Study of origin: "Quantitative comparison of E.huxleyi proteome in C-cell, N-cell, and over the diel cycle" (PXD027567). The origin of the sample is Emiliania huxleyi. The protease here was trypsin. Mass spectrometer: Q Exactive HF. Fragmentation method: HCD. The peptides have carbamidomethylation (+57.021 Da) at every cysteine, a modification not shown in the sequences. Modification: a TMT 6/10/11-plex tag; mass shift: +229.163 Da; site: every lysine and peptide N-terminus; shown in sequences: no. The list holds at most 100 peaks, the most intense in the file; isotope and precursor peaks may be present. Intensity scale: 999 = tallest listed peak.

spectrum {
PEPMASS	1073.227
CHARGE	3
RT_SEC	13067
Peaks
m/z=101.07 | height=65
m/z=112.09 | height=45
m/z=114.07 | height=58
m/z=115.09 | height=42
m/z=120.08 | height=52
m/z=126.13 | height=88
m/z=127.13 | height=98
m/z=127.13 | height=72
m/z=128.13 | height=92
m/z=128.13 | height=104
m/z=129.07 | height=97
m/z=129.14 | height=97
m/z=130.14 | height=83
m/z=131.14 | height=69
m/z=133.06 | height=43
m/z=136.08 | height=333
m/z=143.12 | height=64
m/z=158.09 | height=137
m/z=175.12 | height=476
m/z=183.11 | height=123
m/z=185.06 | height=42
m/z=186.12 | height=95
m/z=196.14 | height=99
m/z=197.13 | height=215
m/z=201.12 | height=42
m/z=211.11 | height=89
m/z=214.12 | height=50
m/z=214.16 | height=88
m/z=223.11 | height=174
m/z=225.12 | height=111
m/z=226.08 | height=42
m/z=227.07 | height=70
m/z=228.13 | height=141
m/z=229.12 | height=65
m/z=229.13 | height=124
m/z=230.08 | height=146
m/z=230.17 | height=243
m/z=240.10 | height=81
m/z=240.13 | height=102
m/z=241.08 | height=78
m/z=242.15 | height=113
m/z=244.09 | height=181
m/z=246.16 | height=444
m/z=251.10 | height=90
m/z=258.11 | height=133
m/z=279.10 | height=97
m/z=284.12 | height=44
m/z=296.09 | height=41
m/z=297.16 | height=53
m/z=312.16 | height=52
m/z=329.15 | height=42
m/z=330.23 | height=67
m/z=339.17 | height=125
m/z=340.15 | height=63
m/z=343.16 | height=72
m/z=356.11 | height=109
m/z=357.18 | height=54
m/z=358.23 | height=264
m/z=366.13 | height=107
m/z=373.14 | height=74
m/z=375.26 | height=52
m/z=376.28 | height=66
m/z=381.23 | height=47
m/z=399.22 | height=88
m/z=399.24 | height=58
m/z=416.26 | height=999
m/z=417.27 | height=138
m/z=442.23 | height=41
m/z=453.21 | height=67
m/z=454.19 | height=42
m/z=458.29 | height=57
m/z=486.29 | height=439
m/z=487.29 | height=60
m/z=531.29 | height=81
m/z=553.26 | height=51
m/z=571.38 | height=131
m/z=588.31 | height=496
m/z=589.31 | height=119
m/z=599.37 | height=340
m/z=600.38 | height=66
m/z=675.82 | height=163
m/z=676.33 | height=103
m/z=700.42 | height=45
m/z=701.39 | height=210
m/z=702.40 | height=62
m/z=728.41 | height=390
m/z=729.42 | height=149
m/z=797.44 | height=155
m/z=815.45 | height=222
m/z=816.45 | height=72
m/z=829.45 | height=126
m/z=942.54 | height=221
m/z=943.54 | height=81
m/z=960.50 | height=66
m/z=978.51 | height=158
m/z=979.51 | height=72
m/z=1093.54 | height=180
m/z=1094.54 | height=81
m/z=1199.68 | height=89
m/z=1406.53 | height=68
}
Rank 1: QQIESYDQEVQIDNVGTVLQIGDGIAR
Reliability: 0.99
Modified residues: only the fixed ones; Chemical formula: C135[13C]4H226N37[15N]O49; Cleavages seen: 16 of 26; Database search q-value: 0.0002; Source protein: ATP synthase subunit alpha, chloroplastic (atpA, Q4G397); Position in protein: 15-41; Protein's organism: Emiliania huxleyi; Stretches of unproven order: Q8-V15, G16-V18, G24-I25
Peak annotations: 101.07 = imm. Q; 112.09 = imm. R-NH3; 126.13 = tag reporter; 127.13 = tag reporter; 127.13 = tag reporter; 128.13 = tag reporter; 128.13 = tag reporter; 129.14 = tag reporter; 130.14 = tag reporter; 131.14 = tag reporter; 136.08 = imm. Y; 158.09 = y_1-NH3; 175.12 = y_1; 183.11 = TV-H2O internal; 186.12 = NV-CO internal; 201.12 = TV internal; 211.11 = EV-H2O internal; 214.12 = NV internal; 214.16 = QI-CO internal; 223.11 = SY-CO internal; 228.13 = VQ internal; 229.12 = EV internal; 229.13 = y_2-NH3; 230.08 = DN internal; 230.17 = tag ion; 240.10 = QE-H2O internal; 242.15 = QI internal; 244.09 = DQ internal; 246.16 = y_2; 251.10 = SY internal; 258.11 = QE internal; 279.10 = YD internal; 329.15 = DNV internal; 330.23 = a_1; 339.17 = QEV-H2O internal; 343.16 = IDN internal; 357.18 = QEV internal; 358.23 = b_1; 366.13 = SYD internal; 373.14 = DQE internal; 399.24 = y_4-NH3; 416.26 = y_4; 417.27 = y_4 isotope; 442.23 = IDNV internal; 458.29 = a_2; 486.29 = b_2; 487.29 = b_2 isotope; 531.29 = y_5; 571.38 = a_3; 588.31 = y_6; 589.31 = y_6 isotope; 599.37 = b_3; 600.38 = b_3 isotope; 700.42 = a_4; 701.39 = y_7; 702.40 = y_7 isotope; 728.41 = b_4; 729.42 = b_4 isotope; 797.44 = b_5-H2O; 815.45 = b_5; 816.45 = b_5 isotope; 829.45 = y_8; 942.54 = y_9; 943.54 = y_9 isotope; 960.50 = b_6-H2O; 978.51 = b_6; 979.51 = b_6 isotope; 1093.54 = b_7; 1094.54 = b_7 isotope; 1199.68 = y_12